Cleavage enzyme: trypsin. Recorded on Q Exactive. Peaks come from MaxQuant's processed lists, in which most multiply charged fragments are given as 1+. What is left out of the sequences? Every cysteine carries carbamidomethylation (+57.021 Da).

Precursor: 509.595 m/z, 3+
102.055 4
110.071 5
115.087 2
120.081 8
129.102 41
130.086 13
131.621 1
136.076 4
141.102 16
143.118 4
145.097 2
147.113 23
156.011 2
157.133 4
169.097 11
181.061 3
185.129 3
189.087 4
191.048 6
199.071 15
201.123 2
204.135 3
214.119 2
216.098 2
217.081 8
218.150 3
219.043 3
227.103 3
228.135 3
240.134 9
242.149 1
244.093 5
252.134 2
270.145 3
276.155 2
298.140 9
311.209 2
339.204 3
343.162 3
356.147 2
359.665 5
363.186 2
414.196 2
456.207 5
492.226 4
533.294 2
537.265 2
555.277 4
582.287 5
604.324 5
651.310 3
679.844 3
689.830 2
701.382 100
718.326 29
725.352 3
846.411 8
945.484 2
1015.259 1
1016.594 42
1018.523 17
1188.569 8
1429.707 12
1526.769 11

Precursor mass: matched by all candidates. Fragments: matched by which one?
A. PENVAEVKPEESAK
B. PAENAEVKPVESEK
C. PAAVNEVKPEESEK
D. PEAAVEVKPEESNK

It is C, PAAVNEVKPEESEK. Compare the matched b and y ions: 4 for A, 8 for B, 15 for C and 4 for D.

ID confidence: 0.99
What each peak is: 102.055: imm(E), 129.102: y1-H2O, 130.086: y1-NH3, 141.102: a2, 147.113: y1, 169.097: b2, 240.134: b3, 242.149: int(AAV), 276.155: y2, 311.209: a4, 339.204: b4, 343.162: int(VNE), 356.147: int(PEE), 359.665: y6(2+), 363.186: y3, 414.196: int(AVNE), 492.226: y4, 582.287: b6, 679.844: y12(2+), 718.326: y6, 846.411: y7, 945.484: y8, 1018.523: b10-NH3, 1188.569: y10, 1429.707: y13, 1526.769: precursor